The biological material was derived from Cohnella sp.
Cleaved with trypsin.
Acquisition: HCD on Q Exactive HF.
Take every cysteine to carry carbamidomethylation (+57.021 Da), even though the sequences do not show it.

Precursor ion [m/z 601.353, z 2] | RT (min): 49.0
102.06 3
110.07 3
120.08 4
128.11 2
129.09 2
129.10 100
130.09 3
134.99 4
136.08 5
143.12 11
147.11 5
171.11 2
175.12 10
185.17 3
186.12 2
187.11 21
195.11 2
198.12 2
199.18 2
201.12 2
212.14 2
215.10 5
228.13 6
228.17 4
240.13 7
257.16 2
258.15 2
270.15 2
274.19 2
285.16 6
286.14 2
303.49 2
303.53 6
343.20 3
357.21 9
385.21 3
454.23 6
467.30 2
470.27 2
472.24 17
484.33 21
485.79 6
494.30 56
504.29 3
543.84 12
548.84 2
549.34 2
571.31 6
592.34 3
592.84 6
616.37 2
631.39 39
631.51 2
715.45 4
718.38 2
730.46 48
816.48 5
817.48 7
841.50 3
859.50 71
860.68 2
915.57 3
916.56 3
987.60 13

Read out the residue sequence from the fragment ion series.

The precursor's neutral mass is 1200.691 Da, given m/z 601.353 and charge 2+.

y series, read from the C-terminus, starting from water plus a proton (19.018):
y1 175.12: +156.10 = R
y2 274.19: +99.07 = V
y4 484.33: +210.14 = a mass that would fit L/I + P
y5 631.39: +147.06 = F
y6 730.46: +99.07 = V
y7 859.50: +129.04 = E
y8 987.60: +128.10 = K
Interval from the last y ion to the full peptide (MH+): 214.10 = a mass that would fit D + V

b series | from N-terminus | start H+ (1.007):
b2 215.10: +214.09 = a mass that would fit D + V
b3 343.20: +128.10 = K
b4 472.24: +129.04 = E
b5 571.31: +99.07 = V
b6 718.38: +147.07 = F

Together the steps give [gap 214.09]KEVF[gap 210.14]VR, with each open stretch written as its mass.

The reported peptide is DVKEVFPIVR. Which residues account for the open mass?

DV weighs 214.095, for the gap of 214.09.
PI weighs 210.137, for the gap of 210.14.
The peptide's calculated mass is 1200.687 Da.

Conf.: 0.99
Peak labels:
102.06 → immonium E
120.08 → immonium F
175.12 → y1
187.11 → a2
215.10 → b2
228.17 → int VK
240.13 → int KE-18
257.16 → y2-17
258.15 → int KE
274.19 → y2
343.20 → b3
357.21 → int VKE
454.23 → b4-18
467.30 → y4-17
472.24 → b4
484.33 → y4
485.79 → y8-17^2
494.30 → y8^2
504.29 → int KEVF
543.84 → y9^2
571.31 → b5
592.34 → prec-18^2
592.84 → prec-17^2
631.39 → y5
718.38 → b6
730.46 → y6
841.50 → y7-18
859.50 → y7
987.60 → y8